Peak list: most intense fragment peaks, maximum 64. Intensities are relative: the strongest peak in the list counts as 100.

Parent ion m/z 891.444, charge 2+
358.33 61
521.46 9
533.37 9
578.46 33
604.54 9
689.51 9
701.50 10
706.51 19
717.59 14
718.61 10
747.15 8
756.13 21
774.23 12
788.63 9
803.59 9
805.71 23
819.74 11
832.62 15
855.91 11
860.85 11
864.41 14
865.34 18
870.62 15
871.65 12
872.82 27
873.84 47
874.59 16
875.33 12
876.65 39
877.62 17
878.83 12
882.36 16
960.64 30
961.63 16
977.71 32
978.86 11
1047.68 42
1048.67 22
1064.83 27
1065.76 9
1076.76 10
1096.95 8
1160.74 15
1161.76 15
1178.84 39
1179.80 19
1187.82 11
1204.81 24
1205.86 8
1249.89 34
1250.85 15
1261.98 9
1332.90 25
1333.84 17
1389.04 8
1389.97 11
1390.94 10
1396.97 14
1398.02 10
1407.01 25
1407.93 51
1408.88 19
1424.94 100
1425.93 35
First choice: TAVNFANSTGLQGYPGGK
Est. probability: 0.99
PTMs: none | Molecular formula: C78H120N22O26 | Backbone bonds with an ion: 12 of 17 | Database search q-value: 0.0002 | From protein: Chlorophyll a-b binding protein, chloroplastic (Lhcb6-1, D8SRZ1) | Position in protein: 182-199 | Species: Selaginella moellendorffii | Observed mass: 1780.873 Da
Fragment assignments: [(358.33, "y4"), (521.46, "y5"), (578.46, "y6"), (706.51, "y7"), (819.74, "y8"), (876.65, "y9"), (977.71, "y10"), (1064.83, "y11"), (1178.84, "y12"), (1249.89, "y13"), (1396.97, "y14"), (756.13, "y15++"), (533.37, "b5"), (604.54, "b6"), (1076.76, "b11"), (1204.81, "b12"), (1261.98, "b13"), (1424.94, "b14"), (689.51, "y7-NH3"), (1160.74, "y12-H2O"), (1161.76, "y12-NH3"), (701.50, "b7-NH3"), (788.63, "b8-NH3"), (1187.82, "b12-NH3"), (1407.01, "b14-H2O"), (1407.93, "b14-NH3"), (805.71, "b8 or y16++"), (877.62, "y9 isotope"), (978.86, "y10 isotope"), (1065.76, "y11 isotope"), (1179.80, "y12 isotope"), (1205.86, "b12 isotope"), (1250.85, "y13 isotope"), (1398.02, "y14 isotope"), (1408.88, "b14-NH3 isotope"), (1425.93, "b14 isotope")]

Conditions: Species sampled: Selaginella moellendorffii. Conditions of this sample: run type: fraction series; material: green tissue; extract: native protein extract, size exclusion chromatography; fraction: SEC fraction 23. The proteins were cleaved with trypsin. Tandem mass spectra were obtained on Orbitrap Fusion Lumos. Fragment tolerance: 0.5 m/z.